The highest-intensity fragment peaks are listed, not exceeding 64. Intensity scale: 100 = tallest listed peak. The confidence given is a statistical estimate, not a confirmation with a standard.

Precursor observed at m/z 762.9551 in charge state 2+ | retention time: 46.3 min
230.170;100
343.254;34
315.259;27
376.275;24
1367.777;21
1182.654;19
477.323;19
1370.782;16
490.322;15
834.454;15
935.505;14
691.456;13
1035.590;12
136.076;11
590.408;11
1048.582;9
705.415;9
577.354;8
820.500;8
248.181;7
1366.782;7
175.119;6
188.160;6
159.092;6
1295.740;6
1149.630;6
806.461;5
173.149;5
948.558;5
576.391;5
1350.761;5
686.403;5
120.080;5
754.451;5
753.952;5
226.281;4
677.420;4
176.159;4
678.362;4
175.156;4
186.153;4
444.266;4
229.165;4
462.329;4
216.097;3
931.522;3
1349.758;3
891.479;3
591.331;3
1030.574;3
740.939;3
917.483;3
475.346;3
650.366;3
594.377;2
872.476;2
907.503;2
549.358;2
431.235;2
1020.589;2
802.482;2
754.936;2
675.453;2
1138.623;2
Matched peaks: whole tag (230.17), b1 (343.25), a1 (315.26), y1 (376.28), y8 (1182.65), y2 (477.32), b2 (490.32), b5 (834.45), b6 (935.51), y4 (691.46), y7 (1035.59), y3 (590.41), b7 (1048.58), b4 (705.42), b3 (577.35), y5 (820.50), b8 (1149.63), a5 (806.46), y6 (948.56), imm(F) (120.08), parent-NH3++ (754.45), parent-H2O++ (753.95), a4 (677.42), a2 (462.33), int(SQ) (216.10), y6-NH3 (931.52), b7-H2O (1030.57), b6-H2O (917.48), a6 (907.50), a3 (549.36), a7 (1020.59), y5-H2O (802.48)
Ranked matches:
  [TMT6plex]-IFSQETLTK[TMT6plex] (prob. 99%)
Formula: C64[13C]8H119N13[15N]2O20
Calculated mass: 1523.8965 Da
Mass error: -0.6 ppm
Matched intensity: 71%
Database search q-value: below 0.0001
Precursor neutral mass: 1523.896 Da
Stretches of unproven order: none

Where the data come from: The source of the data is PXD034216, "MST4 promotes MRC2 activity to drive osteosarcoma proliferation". organism=Homo sapiens. Sample details: strain: SaOS-2; material: osteosarcoma cells; tmt mix: MST4 overexpression and empty vector control, three replicates each. The enzyme used for digestion was trypsin. Acquired on Orbitrap Fusion with HCD.